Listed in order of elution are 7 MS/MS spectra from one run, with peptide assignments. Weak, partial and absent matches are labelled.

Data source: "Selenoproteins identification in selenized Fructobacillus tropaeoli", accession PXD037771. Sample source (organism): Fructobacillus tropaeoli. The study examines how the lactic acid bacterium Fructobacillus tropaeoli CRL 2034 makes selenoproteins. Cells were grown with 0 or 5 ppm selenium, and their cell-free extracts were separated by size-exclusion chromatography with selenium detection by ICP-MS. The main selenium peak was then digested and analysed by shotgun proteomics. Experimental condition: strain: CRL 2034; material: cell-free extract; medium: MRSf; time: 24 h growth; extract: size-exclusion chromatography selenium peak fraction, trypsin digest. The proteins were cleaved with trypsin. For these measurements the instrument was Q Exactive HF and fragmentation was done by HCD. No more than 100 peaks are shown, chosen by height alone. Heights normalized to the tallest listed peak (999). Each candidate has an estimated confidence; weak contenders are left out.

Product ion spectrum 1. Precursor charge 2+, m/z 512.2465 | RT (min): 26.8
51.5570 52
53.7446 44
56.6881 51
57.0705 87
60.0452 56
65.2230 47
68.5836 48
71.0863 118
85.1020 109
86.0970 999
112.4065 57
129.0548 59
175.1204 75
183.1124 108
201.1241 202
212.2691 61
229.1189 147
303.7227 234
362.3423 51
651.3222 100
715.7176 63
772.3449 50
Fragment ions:
  175.1204 y1 +R
  651.3222 y5
  229.1189 b2 +LD
  201.1241 a2
  60.0452 Imm-S
  86.0970 Imm-L/I
Putative IDs:
1. LDGSSQNFR: 60%

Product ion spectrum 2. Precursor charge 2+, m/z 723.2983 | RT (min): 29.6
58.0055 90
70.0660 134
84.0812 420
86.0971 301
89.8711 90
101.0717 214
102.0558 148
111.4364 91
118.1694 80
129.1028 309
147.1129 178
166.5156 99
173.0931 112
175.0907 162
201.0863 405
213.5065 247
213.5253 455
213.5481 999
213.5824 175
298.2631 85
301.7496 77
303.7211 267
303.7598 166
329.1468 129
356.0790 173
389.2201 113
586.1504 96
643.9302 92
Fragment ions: none made
Putative IDs: no confident match

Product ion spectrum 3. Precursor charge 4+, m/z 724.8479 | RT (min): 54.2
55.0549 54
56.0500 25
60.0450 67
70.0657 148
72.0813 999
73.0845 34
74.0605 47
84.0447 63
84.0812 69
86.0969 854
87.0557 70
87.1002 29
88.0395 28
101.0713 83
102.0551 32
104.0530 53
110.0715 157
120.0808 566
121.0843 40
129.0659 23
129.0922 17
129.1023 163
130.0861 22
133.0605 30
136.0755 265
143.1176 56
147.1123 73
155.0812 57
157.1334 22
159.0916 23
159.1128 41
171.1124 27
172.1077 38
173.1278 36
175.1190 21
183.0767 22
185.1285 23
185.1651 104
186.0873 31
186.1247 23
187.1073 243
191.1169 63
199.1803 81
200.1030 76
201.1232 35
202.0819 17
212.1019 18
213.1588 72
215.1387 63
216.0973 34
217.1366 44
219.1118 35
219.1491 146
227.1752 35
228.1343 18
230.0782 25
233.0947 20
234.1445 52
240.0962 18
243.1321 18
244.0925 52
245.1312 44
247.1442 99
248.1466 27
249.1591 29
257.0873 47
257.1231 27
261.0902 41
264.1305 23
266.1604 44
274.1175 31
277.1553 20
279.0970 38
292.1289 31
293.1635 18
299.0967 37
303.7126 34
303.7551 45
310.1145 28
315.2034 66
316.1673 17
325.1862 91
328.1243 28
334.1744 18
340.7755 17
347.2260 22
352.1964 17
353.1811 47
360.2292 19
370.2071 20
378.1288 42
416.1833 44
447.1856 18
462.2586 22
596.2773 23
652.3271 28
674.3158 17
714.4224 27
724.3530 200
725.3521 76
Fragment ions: none made
Putative IDs: none found

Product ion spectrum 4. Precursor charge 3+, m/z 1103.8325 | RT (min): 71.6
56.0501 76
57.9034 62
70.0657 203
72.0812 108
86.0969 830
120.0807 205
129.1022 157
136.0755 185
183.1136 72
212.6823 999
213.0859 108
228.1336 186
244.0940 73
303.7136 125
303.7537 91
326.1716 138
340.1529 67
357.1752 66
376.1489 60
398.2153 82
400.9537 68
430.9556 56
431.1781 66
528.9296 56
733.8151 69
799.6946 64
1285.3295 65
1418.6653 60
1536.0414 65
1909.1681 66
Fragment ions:
  398.2153 y4
  228.1336 b2 +IN
  357.1752 b3 +E
  129.1022 y1-H2O
  340.1529 b3-NH3
  213.0859 internal-PD
  244.0940 internal-NE
  326.1716 internal-PDL
  376.1489 internal-YPD
  70.0657 Imm-P
  86.0969 Imm-L/I
  120.0807 Imm-F
  136.0755 Imm-Y
Putative IDs:
1. INESDM(ox)YLYPDLSTFM(ox)IFPWATDEHGGK: 60%

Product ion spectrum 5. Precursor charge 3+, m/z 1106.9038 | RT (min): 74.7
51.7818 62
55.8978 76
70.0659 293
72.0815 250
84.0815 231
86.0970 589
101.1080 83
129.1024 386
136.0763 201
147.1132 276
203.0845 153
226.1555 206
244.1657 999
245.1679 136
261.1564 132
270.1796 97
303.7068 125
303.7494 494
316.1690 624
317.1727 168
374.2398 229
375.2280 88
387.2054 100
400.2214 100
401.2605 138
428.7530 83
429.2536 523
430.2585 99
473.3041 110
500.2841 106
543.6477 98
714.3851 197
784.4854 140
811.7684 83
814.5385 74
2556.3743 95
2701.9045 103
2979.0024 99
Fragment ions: none made
Putative IDs: no reliable match

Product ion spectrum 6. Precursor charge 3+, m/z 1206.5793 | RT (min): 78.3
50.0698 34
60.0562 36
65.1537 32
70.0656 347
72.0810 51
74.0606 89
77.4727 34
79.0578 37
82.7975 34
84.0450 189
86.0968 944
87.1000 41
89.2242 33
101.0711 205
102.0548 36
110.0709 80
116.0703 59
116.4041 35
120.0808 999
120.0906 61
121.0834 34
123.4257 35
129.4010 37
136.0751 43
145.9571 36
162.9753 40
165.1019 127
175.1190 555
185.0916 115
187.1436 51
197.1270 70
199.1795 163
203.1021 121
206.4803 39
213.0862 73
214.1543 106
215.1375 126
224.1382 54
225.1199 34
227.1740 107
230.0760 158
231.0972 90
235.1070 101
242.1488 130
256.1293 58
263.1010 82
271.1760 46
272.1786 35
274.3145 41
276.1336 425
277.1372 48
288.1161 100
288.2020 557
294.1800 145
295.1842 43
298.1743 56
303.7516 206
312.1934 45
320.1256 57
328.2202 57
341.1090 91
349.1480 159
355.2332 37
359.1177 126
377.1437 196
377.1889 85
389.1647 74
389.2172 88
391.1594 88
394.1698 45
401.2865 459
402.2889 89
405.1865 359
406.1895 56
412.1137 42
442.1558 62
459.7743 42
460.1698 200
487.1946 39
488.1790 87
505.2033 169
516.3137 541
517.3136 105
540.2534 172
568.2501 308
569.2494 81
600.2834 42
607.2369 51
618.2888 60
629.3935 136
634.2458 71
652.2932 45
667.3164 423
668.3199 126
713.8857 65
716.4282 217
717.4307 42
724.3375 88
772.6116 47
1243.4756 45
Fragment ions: none made
Putative IDs: none found

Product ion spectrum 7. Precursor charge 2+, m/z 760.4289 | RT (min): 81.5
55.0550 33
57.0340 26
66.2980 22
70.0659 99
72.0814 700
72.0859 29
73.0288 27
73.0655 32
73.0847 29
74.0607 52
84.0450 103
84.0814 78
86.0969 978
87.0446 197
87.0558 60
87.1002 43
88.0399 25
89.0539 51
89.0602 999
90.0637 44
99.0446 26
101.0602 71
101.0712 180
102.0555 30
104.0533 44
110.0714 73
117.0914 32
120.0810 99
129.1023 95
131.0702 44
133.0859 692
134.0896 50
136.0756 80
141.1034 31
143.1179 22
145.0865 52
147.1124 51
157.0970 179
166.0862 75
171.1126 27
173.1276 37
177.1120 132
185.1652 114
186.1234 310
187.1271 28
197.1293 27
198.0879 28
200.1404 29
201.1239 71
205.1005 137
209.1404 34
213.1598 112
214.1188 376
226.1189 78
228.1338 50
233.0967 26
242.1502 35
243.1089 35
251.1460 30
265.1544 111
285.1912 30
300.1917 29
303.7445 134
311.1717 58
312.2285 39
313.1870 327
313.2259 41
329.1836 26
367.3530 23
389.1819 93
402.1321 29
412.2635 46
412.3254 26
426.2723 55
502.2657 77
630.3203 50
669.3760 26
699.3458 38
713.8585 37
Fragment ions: none made
Putative IDs: no confident match